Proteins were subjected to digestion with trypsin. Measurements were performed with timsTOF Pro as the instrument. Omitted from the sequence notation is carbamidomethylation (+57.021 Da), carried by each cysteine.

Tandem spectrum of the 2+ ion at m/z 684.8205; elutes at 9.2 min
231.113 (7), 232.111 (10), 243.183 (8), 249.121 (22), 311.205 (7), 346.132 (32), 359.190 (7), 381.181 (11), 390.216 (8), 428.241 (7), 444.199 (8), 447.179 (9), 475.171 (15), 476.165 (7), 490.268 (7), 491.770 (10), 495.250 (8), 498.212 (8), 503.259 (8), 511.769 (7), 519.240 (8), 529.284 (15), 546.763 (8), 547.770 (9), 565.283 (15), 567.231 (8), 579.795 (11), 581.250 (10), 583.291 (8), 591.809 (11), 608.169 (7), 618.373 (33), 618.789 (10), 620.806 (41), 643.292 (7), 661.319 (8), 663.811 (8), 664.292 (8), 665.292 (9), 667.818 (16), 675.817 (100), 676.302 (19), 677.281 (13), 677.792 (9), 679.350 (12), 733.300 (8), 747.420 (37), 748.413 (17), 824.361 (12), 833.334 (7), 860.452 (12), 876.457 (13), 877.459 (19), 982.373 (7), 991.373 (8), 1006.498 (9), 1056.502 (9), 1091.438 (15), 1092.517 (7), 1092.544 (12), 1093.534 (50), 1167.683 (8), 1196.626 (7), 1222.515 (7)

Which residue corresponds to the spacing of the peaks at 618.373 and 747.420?
Delta = 129.047; match: glutamate (E) (residue mass 129.043).

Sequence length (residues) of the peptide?
A total of 11 residues.

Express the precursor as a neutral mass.
Subtract 1.00728 from the m/z and multiply the result by 2: 1367.626 Da.

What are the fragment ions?
y5: 618.373
y6 +E: 747.420
y7 +E: 876.457
y8^2 +E: 503.259
y9 +S: 1092.544
y9^2: 546.763
b10: 1222.515
b3-H2O: 346.132
b4-H2O: 475.171
b8-NH3: 991.373
b9-H2O: 1091.438
a2: 249.121
prec-H2O^2: 675.817
prec-NH3^2: 676.302
int. KET: 359.190

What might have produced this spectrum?
EFSEEEKETLK
Probability: 99%
Alternatives: none found

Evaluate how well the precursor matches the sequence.
With a calculated m/z of 684.8301, the error comes to -14.0 ppm.

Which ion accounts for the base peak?
m/z 675.817 = prec-H2O^2; the whole peptide after loss of water.

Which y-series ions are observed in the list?
y5, y6, y7, y8 and y9.

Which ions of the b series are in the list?
b10.